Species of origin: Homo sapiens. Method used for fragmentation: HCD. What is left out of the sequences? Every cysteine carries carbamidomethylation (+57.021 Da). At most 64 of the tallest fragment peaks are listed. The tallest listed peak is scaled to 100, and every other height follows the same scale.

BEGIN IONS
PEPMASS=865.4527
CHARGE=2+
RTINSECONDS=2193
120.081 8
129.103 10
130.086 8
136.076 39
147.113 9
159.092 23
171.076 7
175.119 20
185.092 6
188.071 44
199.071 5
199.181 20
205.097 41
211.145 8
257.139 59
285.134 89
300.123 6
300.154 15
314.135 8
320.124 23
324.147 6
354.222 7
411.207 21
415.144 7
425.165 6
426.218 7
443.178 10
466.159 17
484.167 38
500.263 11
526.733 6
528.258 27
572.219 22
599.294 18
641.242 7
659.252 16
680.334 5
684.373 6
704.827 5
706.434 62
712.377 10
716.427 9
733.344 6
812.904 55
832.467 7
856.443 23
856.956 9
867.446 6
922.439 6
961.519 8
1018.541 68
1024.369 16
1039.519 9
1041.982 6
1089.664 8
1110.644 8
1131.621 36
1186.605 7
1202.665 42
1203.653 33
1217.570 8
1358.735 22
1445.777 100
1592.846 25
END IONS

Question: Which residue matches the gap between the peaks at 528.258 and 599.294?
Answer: Taking the difference yields 71.036, in agreement with alanine (A), residue mass 71.037.

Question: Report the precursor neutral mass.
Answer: From (m/z − 1.00728) × 2 we get 1728.891 Da.

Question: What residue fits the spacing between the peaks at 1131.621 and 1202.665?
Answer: Between the peaks lies a gap of 71.044, matching alanine (A), for which the residue mass is 71.037.

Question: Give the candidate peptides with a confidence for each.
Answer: HFSGVALGEACTIVLR (high)

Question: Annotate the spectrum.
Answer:
  120.081 imm F
  175.119 y1
  257.139 a2
  285.134 b2
  300.154 int LGE
  500.263 a5
  528.258 b5
  599.294 b6
  712.377 b7
  832.467 y7
  856.443 p-H2O++
  856.956 p-NH3++
  961.519 y8
  1018.541 y9
  1131.621 y10
  1202.665 y11
  1358.735 y13
  1445.777 y14
  1592.846 y15

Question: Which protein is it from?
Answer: T-complex protein 1 subunit beta (CCT2, P78371), residues 361 to 376.

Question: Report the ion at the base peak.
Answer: The ion observed at m/z 1445.777 is y14. It represents the last 14 residues (SGVALGEACTIVLR), charge 1+.

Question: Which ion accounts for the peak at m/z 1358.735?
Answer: m/z 1358.735 represents y13, namely the last 13 residues (GVALGEACTIVLR), charge 1+.